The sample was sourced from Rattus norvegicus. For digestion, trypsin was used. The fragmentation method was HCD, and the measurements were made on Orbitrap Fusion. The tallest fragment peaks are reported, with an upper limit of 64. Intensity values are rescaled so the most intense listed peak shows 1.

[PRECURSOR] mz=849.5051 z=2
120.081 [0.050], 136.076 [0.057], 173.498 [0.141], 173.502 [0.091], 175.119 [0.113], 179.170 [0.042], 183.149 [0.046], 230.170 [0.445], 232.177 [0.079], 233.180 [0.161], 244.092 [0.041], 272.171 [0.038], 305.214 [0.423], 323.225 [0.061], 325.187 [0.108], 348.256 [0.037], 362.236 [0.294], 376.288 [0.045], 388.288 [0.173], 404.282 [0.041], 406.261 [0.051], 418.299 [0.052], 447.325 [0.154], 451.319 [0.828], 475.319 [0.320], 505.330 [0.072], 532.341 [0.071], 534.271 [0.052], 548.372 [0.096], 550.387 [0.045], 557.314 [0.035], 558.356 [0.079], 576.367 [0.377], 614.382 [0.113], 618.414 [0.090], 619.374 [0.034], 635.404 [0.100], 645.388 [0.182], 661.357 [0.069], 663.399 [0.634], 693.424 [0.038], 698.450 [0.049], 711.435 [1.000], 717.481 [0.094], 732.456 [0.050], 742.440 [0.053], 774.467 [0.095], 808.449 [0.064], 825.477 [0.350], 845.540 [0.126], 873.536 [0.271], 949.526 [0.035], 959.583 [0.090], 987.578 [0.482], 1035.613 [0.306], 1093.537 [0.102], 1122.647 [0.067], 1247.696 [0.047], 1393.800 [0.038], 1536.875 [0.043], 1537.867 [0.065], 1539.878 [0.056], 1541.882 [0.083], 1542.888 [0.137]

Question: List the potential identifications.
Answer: (tmtpro)-GLTSPINPYK(tmtpro) (confidence 99%)

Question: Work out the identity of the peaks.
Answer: 451.32 y1 | 614.38 y2 | 711.44 y3 | 825.48 y4 | 1035.61 y6 | 1122.65 y7 | 362.24 b1 | 475.32 b2 | 576.37 b3 | 663.40 b4 | 873.54 b6 | 987.58 b7 | 1247.70 b9 | 693.42 y3-H2O | 808.45 y4-NH3 | 558.36 b3-H2O | 645.39 b4-H2O | 742.44 b5-H2O | 447.33 a2 | 548.37 a3 | 635.40 a4 | 845.54 a6 | 959.58 a7 | 325.19 PIN internal | 136.08 imm. Y | 305.21 cleaved tag

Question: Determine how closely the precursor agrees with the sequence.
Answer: Calculated m/z 849.5077 implies an error of -3.1 ppm.